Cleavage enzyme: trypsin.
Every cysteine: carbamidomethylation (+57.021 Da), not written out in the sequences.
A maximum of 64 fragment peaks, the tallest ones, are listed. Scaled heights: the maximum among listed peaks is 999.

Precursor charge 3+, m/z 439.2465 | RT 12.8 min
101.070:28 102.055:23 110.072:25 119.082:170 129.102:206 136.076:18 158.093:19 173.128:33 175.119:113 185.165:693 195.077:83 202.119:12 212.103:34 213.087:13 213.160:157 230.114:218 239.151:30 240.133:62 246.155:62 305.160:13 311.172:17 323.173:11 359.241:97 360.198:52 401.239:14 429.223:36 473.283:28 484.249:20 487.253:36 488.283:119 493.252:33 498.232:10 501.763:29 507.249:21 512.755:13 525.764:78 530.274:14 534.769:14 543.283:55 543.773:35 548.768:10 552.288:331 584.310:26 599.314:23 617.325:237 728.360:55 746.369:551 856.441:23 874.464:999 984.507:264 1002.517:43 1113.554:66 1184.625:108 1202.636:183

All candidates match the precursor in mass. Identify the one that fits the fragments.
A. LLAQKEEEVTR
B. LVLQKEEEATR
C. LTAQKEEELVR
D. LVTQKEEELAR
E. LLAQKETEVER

Chosen: D (LVTQKEEELAR).

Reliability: 99%
Fragment matches:
* 874.464 = y7+
* 185.165 = a2+
* 746.369 = y6+
* 552.288 = y9++
* 984.507 = y8-H2O+
* 617.325 = y5+
* 230.114 = internal TQ
* 1202.636 = y10+
* 213.160 = b2+
* 488.283 = y4+
* 175.119 = y1+
* 1184.625 = y10-H2O+
* 359.241 = y3+
* 246.155 = y2+
* 728.360 = y6-H2O+
* 543.283 = y9-H2O++
* 1002.517 = y8+
* 429.223 = y7-NH3++
* 487.253 = internal TQKE
* 543.773 = y9-NH3++
* 212.103 = internal TQ-H2O
* 493.252 = y8-NH3++
* 501.763 = y8++
* 101.070 = Imm-Q
* 102.055 = Imm-E
* 599.314 = y5-H2O+
* 158.093 = y1-NH3+
* 202.119 = internal TQ-CO